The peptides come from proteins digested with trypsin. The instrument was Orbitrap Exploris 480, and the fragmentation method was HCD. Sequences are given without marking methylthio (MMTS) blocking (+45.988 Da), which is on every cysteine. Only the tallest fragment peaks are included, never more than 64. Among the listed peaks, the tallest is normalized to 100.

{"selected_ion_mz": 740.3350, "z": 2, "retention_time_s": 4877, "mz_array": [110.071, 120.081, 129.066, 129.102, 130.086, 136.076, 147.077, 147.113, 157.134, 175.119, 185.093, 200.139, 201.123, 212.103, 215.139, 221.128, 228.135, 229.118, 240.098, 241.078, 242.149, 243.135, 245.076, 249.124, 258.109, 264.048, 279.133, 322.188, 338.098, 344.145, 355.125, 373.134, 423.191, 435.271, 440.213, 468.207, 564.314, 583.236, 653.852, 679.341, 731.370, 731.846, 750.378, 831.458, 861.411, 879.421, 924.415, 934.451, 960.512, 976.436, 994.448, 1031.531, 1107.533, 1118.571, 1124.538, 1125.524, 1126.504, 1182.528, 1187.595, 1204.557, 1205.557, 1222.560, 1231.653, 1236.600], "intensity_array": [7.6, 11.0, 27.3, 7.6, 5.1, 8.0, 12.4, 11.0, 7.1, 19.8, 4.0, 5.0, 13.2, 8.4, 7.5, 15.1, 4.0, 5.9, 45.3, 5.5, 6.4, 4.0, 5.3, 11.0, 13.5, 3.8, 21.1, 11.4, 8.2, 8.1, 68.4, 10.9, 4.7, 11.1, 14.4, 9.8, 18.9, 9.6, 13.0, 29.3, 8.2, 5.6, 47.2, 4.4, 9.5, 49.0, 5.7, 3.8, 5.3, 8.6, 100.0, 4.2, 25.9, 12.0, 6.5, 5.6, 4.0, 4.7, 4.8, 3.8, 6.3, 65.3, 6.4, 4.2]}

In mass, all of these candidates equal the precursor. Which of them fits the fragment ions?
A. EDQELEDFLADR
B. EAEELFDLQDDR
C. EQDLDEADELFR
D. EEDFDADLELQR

Option C.

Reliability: near certain, 99%
Matched peaks: imm F = 120.081; y_1 = 175.119; internal-DL-28 = 201.123; internal-EL-28 = 215.139; internal-DL = 229.118; b_2-18 = 240.098; internal-EL = 243.135; internal-DE = 245.076; b_2 = 258.109; y_2 = 322.188; internal-DLD = 344.145; b_3-18 = 355.125; b_3 = 373.134; y_3 = 435.271; y_7^2+ = 440.213; b_4-18 = 468.207; y_4 = 564.314; b_5-18 = 583.236; y_5 = 679.341; y_6 = 750.378; y_7-18 = 861.411; y_7 = 879.421; y_8-18 = 976.436; y_8 = 994.448; y_9 = 1107.533; y_10-18 = 1204.557; y_10 = 1222.560